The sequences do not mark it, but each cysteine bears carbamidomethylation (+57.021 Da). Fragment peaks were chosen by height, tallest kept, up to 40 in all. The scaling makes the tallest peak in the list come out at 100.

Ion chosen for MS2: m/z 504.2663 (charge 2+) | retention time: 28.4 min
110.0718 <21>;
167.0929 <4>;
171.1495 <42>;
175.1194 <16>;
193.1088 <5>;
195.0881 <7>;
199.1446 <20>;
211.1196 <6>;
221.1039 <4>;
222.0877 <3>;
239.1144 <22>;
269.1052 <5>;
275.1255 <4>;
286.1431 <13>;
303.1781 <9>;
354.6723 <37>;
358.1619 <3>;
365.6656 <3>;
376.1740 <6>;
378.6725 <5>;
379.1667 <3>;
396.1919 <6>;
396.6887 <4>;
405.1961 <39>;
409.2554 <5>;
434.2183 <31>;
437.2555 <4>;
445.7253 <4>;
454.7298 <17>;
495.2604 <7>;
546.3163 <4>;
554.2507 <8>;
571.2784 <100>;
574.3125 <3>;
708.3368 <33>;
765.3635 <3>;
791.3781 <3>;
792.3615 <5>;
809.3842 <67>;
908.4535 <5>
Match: VVTHHMQR (prob. 0.99)
Formula: C42H70N16O11S; Calculated monoisotopic mass: 1006.5131 Da; Precursor error: +4.9 ppm; Bonds covered: 7 of 7; Taxon: Homo sapiens; Precursor neutral mass: 1006.518 Da; Stretches of unproven order: none
Ions assigned:
110.07 imm. H
171.15 a2
175.12 y1
199.14 b2
211.12 internal TH-CO
221.10 internal TH-H2O
239.11 internal TH
269.11 internal HM
275.13 internal HH
286.14 y4^2+
303.18 y2
354.67 y5^2+
358.16 internal THH-H2O
376.17 internal THH
396.19 y6-H2O^2+
405.20 y6^2+
409.26 a4
434.22 y3
437.26 b4
445.73 y7-H2O^2+
454.73 y7^2+
495.26 prec-H2O^2+
546.32 a5
554.25 y4-NH3
571.28 y4
574.31 b5
708.34 y5
791.38 y6-H2O
792.36 y6-NH3
809.38 y6
908.45 y7

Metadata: This sample is of Homo sapiens origin. Peptide fragmentation: HCD.